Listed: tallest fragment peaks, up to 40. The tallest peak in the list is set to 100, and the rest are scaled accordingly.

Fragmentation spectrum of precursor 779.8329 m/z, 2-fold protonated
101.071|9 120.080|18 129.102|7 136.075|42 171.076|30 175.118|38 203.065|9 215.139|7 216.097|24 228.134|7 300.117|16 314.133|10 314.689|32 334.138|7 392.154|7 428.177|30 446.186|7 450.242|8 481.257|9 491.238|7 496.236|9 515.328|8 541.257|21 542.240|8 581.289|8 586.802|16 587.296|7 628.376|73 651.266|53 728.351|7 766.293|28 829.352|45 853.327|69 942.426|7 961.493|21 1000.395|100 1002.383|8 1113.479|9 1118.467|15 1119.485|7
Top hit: ETTNIFSN(deam)C(cam)GC(cam)VR, probability 0.99
Molecular formula: C62H99N19O24S2
Calculated monoisotopic mass: 1557.6552 Da
Mass error: -2.5 ppm
From protein: Ataxin-10 (ATXN10, Q9UBB4)
Residues: 346-358
Protein's organism: Homo sapiens
Residues the ladder does not order: E1-N4, G10-V12
What each peak is: 120.080 is imm. F, 175.118 is y1, 203.065 is int SN(deam), 216.097 is int TN, 228.134 is int NI, 314.133 is b3-H2O, 428.177 is b4-H2O, 446.186 is b4, 491.238 is y4, 541.257 is b5-H2O, 542.240 is b5-NH3, 651.266 is y5, 766.293 is y6, 853.327 is y7, 1000.395 is y8, 1113.479 is y9

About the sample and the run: The sample under study is from Homo sapiens. Experimental condition: material: colorectal tissue, microdissected cells (FFPE); clinical group: cancer. Proteolytic enzyme: trypsin. Fragmentation: HCD.